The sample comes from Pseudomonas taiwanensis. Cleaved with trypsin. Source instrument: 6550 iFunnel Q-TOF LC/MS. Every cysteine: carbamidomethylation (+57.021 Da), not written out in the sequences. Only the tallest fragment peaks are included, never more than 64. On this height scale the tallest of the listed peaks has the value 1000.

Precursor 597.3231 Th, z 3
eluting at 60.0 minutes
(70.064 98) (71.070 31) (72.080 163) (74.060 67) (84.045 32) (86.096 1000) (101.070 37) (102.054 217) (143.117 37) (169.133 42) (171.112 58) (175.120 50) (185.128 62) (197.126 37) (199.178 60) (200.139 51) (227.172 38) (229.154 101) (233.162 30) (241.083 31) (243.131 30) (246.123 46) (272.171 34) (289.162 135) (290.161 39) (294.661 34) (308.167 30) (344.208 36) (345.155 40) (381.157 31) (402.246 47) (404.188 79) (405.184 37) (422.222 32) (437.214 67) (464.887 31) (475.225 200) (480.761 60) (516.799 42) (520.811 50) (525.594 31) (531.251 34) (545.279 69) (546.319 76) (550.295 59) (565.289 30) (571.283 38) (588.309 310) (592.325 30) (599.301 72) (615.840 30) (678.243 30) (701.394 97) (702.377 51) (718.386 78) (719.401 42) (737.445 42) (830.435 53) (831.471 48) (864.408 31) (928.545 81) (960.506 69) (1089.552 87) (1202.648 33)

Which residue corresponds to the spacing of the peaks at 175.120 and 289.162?
Observed 114.042, residue mass 114.043, matched to asparagine (N).

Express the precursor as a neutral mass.
Applying (m/z − 1.00728) × 3 yields 1788.947 Da.

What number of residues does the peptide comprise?
16 residues.

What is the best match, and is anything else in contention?
1. AEHVLPAIEEILADNR (90%)

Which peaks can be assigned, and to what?
imm P = 70.064; imm V = 72.080; imm E-H2O = 84.045; imm L/I = 86.096; imm E = 102.054; y1 = 175.120; int(AI) = 185.128; int(IE) = 243.131; y2 = 289.162; y5 2+ = 294.661; y3 = 404.188; b4 = 437.214; y4 = 475.225; b9 2+ = 480.761; b10 2+ = 545.279; b5 = 550.295; y5-NH3 = 571.283; y5 = 588.309; y6 = 701.394; b7 = 718.386; y7 = 830.435; b8 = 831.471; b9 = 960.506; b10 = 1089.552; b11 = 1202.648

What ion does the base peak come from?
m/z 86.096 is labelled imm L/I, which refers to the immonium ion of leucine or isoleucine.

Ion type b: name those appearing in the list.
b4, b5, b7, b8, b9, b10 and b11.